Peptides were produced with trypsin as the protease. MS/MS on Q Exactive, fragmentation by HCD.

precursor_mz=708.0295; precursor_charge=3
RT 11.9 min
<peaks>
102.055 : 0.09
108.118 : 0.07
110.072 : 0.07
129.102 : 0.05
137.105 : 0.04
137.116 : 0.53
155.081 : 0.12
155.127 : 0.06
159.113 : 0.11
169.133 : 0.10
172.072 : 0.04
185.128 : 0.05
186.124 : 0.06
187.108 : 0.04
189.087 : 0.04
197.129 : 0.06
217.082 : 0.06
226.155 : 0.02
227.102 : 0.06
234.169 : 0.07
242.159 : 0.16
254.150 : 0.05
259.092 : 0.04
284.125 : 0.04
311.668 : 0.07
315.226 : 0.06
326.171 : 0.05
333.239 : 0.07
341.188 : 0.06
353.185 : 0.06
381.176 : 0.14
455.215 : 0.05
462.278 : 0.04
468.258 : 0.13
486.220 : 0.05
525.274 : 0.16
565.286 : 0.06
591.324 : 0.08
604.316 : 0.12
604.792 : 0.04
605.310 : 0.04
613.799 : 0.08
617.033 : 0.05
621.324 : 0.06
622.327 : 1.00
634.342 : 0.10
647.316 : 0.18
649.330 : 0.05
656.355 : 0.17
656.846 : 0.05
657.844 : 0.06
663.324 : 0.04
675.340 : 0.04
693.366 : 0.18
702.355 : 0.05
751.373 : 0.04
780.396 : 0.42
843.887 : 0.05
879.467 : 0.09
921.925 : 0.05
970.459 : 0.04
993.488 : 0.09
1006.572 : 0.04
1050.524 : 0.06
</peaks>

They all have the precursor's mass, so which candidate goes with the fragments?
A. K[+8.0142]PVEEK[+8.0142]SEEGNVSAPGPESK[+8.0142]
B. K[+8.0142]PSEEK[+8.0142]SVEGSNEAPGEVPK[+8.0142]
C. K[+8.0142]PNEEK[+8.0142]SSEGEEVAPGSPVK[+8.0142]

K[+8.0142]PVEEK[+8.0142]SEEGNVSAPGPESK[+8.0142], option A.

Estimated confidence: 99%
Ions assigned: 622.327 is y6 | 137.116 is y1-H2O | 780.396 is y8 | 693.366 is y7 | 242.159 is y2 | 525.274 is y5 | 381.176 is int. PGPE | 468.258 is y4 | 155.081 is int. PG | 604.316 is y6-H2O | 159.113 is int. VS-CO | 169.133 is int. PV-CO | 102.055 is E immonium | 879.467 is y9 | 993.488 is y19^2+ | 613.799 is b11-NH3^2+ | 591.324 is b5 | 234.169 is b2 | 311.668 is y6^2+ | 333.239 is b3 | 1050.524 is y11 | 155.127 is y1 | 217.082 is int. SE | 227.102 is int. PE | 353.185 is y3-H2O | 565.286 is b10^2+ | 315.226 is b3-H2O | 197.129 is int. PV | 455.215 is int. PVEE | 326.171 is int. PVE | 702.355 is precursor-NH3^3+ | 605.310 is y6-NH3 | 187.108 is int. VS | 172.072 is int. GN | 663.324 is b12-NH3^2+ | 284.125 is int. GPE | 462.278 is b4 | 189.087 is int. SE-CO | 259.092 is int. EE